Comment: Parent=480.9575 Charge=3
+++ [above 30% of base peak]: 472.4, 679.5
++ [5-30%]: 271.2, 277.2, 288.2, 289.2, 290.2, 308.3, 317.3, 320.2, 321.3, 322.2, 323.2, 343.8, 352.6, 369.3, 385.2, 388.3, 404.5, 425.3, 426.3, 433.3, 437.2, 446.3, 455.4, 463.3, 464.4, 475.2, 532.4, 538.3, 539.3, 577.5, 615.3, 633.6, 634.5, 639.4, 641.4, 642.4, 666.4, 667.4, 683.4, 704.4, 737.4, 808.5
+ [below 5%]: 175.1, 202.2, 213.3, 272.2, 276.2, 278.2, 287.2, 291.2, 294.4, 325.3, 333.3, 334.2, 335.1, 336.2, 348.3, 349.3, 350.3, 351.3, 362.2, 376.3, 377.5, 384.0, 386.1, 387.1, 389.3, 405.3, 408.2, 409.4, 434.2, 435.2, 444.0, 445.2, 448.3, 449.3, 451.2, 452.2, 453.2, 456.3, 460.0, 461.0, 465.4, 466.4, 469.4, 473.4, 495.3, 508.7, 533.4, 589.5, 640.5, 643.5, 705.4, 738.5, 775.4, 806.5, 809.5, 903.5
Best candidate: (+304.21)-QVTAAQLHLR
ID confidence: firm
Formula: C57[13C]7H110N18[15N]2O17 | Calculated mass: 1439.8533 Da | Error: -1.8 ppm | Explained intensity: 24% | Bond coverage: 9 of 9 | Neutral mass: 1439.851 Da | Order not fixed by the main ion series: none
Marked peaks: y1 = 175.1, y2 = 288.2, y3 = 425.3, y4 = 538.3, y5 = 666.4, y6 = 737.4, y6^2 = 369.3, y7 = 808.5, b1 = 433.3, b2 = 532.4, b3^2 = 317.3, b4 = 704.4, b5 = 775.4, b5^2 = 388.3, b6 = 903.5, parent-18^3 = 475.2, y3 13C = 426.3, b2 13C = 533.4, y4 13C = 539.3, y5 13C = 667.4, b4 13C = 705.4, y6 13C = 738.5, y7 13C = 809.5

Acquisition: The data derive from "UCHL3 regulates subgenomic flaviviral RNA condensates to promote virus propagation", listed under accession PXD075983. Source organism: Homo sapiens. Sample details: strain: HEK293; material: streptavidin pulldown of cell lysate; extract: biotinylated proteins (BASU proximity labelling, streptavidin enrichment); mixed conditions: ZIKV sfRNA-BoxB or control RNA motif, Zika virus or mock infection. Proteolytic enzyme: trypsin. The peptide ions were fragmented by CID; the mass spectrometer was Q Exactive HF. Fragment tolerance: 0.5 m/z.